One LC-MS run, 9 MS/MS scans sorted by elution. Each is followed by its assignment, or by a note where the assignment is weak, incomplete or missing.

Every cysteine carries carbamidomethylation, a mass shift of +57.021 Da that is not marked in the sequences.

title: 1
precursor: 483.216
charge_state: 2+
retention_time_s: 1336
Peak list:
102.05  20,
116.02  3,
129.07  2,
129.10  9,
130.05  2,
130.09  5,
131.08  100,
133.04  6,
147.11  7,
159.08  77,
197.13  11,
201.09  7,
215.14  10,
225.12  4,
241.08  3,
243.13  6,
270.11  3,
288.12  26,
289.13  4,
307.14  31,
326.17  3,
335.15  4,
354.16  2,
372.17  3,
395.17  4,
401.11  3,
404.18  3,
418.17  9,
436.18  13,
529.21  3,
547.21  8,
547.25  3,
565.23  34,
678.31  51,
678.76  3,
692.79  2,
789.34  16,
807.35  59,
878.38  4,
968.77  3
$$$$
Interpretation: no reliable match
Observed mass: 964.417 Da

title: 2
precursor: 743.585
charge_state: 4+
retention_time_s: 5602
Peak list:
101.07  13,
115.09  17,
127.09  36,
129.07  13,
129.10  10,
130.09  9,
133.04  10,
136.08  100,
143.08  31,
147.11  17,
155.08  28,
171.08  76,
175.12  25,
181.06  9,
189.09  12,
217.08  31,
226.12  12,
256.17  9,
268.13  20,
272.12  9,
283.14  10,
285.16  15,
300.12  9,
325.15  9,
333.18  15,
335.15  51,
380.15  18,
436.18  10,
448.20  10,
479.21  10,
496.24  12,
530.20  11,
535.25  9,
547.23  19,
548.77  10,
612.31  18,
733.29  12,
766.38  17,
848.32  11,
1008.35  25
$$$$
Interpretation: unknown
Observed mass: 2970.311 Da
Seems to contain ions of: TDYVCDGEPDCR/2 at m/z 743.78, with y1 175.12, b2 217.08, y2 335.15, b3 380.15, b4 479.21, y4 547.23, y6 733.29, y7 848.32, y8 1008.35

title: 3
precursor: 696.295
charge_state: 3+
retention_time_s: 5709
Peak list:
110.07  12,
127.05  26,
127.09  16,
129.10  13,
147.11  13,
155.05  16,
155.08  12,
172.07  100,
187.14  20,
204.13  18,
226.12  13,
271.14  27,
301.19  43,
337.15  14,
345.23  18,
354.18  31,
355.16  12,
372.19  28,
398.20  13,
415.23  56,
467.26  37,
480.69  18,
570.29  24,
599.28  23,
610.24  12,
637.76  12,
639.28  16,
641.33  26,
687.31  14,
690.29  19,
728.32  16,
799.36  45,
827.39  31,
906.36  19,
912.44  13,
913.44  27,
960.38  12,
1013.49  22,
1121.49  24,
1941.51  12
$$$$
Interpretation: none found
Observed mass: 2085.863 Da

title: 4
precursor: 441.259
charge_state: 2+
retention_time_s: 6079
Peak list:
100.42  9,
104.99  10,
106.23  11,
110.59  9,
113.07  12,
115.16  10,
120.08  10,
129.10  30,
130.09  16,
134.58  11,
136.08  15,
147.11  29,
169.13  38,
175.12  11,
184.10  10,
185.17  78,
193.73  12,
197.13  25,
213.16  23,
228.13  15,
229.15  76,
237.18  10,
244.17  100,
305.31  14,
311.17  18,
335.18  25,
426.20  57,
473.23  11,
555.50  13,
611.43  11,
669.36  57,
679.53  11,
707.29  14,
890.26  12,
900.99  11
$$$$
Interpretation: VIPVNDPK
Est. probability: 80%
Observed mass: 880.503 Da
Marked peaks:
| m/z | ion |
|---|---|
| 147.11 | y1 |
| 244.17 | y2 |
| 473.23 | y4 |
| 669.36 | y6 |
| 335.18 | y6^2+ |
| 213.16 | b2 |
| 129.10 | y1-H2O |
| 130.09 | y1-NH3 |
| 185.17 | a2 |
| 169.13 | int(PV-CO) |
| 197.13 | int(PV) |
| 311.17 | int(PVN) |
| 426.20 | int(PVND) |

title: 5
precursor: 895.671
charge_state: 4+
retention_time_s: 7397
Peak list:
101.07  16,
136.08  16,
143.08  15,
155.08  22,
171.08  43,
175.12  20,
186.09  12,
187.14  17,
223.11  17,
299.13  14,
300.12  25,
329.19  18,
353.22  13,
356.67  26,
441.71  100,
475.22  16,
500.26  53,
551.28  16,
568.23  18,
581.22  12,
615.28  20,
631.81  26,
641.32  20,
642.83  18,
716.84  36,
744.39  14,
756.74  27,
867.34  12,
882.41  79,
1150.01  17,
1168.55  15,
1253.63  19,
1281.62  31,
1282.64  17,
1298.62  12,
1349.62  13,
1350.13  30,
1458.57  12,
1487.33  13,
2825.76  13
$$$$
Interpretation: none found
Observed mass: 3578.655 Da

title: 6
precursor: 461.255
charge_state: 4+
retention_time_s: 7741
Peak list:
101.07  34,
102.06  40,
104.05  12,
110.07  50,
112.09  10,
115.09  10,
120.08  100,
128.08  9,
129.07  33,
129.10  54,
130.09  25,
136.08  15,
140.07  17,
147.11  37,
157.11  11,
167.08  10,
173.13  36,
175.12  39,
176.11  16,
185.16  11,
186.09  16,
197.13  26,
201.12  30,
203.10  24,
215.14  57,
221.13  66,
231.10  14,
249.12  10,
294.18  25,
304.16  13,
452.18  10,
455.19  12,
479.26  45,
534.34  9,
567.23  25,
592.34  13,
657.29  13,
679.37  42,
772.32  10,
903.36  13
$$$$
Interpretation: unidentified
Observed mass: 1840.991 Da

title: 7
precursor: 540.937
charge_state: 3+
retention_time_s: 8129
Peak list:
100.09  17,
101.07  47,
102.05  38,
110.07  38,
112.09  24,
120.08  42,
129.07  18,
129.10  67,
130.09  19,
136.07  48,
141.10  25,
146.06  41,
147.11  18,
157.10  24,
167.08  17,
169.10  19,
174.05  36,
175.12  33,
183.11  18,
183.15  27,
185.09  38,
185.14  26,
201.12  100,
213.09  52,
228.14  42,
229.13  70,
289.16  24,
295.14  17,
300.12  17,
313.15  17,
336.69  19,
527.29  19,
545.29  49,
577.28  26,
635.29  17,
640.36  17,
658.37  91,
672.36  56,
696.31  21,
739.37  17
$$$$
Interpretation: unknown
Observed mass: 1619.789 Da

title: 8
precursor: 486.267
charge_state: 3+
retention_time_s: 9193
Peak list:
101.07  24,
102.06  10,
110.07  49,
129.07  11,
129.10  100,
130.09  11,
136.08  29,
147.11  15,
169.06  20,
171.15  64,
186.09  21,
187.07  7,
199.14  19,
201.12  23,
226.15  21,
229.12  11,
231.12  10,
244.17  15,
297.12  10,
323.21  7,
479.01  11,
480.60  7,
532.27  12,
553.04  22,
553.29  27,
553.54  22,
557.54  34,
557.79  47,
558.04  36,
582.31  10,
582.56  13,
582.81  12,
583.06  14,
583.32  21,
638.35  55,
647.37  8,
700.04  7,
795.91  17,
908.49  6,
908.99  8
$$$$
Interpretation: YKDLNSNIKHPK
Est. probability: 85%
Theoretical neutral mass: 1455.7834 Da | Explained intensity: 32% | Bond coverage: 4 of 11 | Observed mass: 1455.779 Da
Marked peaks:
| m/z | ion |
|---|---|
| 147.11 | y1 |
| 244.17 | y2 |
| 583.32 | y10^2+ |
| 647.37 | y11^2+ |
| 129.10 | y1-H2O |
| 130.09 | y1-NH3 |
| 226.15 | y2-H2O |
| 480.60 | parent-NH3^3+ |
| 110.07 | imm(H) |
| 136.08 | imm(Y) |

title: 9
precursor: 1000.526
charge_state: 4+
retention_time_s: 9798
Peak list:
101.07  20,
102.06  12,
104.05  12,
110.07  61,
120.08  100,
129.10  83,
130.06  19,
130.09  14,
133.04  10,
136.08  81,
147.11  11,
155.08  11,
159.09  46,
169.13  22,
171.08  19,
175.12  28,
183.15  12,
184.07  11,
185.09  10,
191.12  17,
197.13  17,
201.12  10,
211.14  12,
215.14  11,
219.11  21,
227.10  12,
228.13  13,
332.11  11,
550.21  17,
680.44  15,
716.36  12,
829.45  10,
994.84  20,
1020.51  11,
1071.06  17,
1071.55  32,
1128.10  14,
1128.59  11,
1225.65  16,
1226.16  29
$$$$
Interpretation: no reliable match
Observed mass: 3998.075 Da

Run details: The sample is from Brugia malayi. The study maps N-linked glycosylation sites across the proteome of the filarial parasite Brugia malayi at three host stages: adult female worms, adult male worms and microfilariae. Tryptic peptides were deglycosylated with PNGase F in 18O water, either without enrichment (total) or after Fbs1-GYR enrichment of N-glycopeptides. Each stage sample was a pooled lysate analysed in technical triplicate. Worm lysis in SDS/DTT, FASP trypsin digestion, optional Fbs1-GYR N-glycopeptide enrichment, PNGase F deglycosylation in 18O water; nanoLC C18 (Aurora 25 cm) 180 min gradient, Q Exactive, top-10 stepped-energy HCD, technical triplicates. The sample: material: whole worms; time: adult male; treatment: PNGase F deglycosylation in 18O water; extract: total tryptic peptides (no enrichment). The peptides result from digestion with trypsin. Acquisition was done on Q Exactive.